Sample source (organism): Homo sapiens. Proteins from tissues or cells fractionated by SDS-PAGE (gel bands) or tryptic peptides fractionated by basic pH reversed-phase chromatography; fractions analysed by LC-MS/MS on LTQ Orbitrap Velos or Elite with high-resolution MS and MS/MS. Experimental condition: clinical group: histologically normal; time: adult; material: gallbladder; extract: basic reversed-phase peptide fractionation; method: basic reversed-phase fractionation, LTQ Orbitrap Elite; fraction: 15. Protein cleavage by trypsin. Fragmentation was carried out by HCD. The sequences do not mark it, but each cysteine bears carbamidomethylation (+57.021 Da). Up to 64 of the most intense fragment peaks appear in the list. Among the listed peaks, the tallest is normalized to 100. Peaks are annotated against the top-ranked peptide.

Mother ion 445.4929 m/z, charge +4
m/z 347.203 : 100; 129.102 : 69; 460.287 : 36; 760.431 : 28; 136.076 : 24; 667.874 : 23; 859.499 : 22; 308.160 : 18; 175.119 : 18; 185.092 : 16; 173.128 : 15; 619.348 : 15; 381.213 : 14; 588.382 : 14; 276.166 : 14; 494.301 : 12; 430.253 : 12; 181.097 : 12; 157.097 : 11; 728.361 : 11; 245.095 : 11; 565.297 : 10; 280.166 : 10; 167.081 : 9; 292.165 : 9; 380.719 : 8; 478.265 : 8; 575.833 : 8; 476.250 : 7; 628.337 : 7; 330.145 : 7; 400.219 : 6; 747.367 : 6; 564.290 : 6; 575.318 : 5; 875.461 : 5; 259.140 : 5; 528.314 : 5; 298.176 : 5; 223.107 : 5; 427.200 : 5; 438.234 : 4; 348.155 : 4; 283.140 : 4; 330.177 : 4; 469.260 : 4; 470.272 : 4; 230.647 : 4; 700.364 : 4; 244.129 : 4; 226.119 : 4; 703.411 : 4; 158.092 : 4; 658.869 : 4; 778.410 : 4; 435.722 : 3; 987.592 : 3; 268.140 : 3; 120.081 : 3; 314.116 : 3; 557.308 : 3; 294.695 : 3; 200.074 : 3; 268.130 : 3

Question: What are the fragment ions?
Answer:
- 175.119: y(1)
- 276.166: y(2)
- 347.203: y(3)
- 460.287: y(4)
- 230.647: y(4)++
- 588.382: y(5)
- 294.695: y(5)++
- 703.411: y(6)
- 760.431: y(7)
- 380.719: y(7)++
- 859.499: y(8)
- 430.253: y(8)++
- 987.592: y(9)
- 494.301: y(9)++
- 575.833: y(10)++
- 619.348: y(11)++
- 667.874: y(12)++
- 245.095: b(2)
- 158.092: y(1)-NH3
- 259.140: y(2)-NH3
- 330.177: y(3)-NH3
- 658.869: y(12)-H2O++
- 181.097: b(2)-CH4SO
- 268.130: b(3)-CH4SO
- 314.116: b(3)-H2O
- 381.213: b(4)-CH4SO
- 427.200: b(4)-H2O
- 478.265: b(5)-CH4SO
- 565.297: b(6)-CH4SO
- 728.361: b(7)-CH4SO
- 129.102: internal-VG-CO
- 157.097: internal-VG
- 167.081: internal-PS-H2O
- 185.092: internal-PS
- 244.129: internal-DK
- 280.166: internal-PSL-H2O
- 292.165: internal-YK
- 298.176: internal-PSL
- 330.145: internal-PSY-H2O
- 348.155: internal-PSY
- 400.219: internal-KVGD
- 476.250: internal-PSYK
- 575.318: internal-PSYKV
- 136.076: immonium Y

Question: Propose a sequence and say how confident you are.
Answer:
#1 M(ox)PSLPSYKVGDKIATR, probability 99%

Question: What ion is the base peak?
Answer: The peak at m/z 347.203 is assigned to y(3), which represents the last 3 residues (ATR), charge 1+.

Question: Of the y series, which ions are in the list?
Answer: y1, y2, y3, y4, y5, y6, y7, y8, y9, y10, y11 and y12.

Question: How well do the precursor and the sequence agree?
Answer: The calculated m/z is 445.4922, so the error is +1.6 ppm.

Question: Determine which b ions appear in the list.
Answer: b2.